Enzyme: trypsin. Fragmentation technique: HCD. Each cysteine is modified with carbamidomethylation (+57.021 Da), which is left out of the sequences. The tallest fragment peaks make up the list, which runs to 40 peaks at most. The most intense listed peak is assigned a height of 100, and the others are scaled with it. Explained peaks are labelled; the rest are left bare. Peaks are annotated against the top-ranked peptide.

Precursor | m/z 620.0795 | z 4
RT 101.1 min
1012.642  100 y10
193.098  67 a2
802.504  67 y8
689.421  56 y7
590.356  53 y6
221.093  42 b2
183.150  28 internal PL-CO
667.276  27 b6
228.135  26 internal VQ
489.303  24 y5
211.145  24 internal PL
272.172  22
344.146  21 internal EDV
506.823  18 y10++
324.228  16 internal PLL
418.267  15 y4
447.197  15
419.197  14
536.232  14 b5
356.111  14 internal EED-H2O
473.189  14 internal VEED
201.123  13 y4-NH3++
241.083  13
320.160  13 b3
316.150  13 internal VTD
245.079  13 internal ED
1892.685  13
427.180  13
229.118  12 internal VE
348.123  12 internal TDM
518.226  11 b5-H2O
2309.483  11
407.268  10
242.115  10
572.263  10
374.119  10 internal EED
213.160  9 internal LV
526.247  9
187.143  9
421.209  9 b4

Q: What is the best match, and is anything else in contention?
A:
- GYVTDMVEEDVVQPLLVTASAIK (firm)

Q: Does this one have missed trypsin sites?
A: The peptide contains none.

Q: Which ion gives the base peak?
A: m/z 1012.642 = y10; the last 10 residues (PLLVTASAIK), charge 1+.

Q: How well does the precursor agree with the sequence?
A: The error is +4.8 ppm relative to the theoretical m/z of 620.0765.

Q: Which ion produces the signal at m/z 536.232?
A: m/z: 536.232 | Ion: b5 | Description: the first 5 residues (GYVTD), charge 1+